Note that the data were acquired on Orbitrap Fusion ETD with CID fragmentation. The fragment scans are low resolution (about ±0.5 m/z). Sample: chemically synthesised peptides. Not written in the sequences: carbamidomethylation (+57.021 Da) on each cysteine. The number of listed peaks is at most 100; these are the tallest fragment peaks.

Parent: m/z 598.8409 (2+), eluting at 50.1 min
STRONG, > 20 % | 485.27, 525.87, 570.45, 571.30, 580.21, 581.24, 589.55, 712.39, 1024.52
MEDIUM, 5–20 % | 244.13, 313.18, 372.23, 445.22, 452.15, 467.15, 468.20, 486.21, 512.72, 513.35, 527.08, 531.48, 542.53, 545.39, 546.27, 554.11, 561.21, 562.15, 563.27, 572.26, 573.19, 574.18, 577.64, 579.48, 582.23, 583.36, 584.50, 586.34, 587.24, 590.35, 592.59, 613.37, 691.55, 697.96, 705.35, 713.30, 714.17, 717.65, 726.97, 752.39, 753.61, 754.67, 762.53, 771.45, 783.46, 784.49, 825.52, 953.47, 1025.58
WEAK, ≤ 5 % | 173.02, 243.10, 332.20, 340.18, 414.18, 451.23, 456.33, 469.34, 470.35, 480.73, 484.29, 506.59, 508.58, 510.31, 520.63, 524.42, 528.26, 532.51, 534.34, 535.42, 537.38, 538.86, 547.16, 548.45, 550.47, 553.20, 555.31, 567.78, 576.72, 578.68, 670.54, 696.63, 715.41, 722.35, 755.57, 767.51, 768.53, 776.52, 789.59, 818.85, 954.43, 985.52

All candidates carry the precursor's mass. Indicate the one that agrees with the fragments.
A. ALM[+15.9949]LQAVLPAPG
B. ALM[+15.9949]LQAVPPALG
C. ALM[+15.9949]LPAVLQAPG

C
Compare the matched b and y ions: 9 for A, 5 for B and 14 for C.

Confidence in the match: secure
What each peak is: {"b7": 712.39, "y5": 485.27, "precursor-18^2": 589.55, "b10": 1024.52, "y8": 752.39, "y5 iso1": 486.21, "b7 iso1": 713.30, "b9": 953.47, "b10 iso1": 1025.58, "b8": 825.52, "b4": 445.22, "y3": 244.13, "y5-17": 468.20, "y4": 372.23, "b6": 613.37, "b3": 332.20, "y2": 173.02, "b9 iso1": 954.43}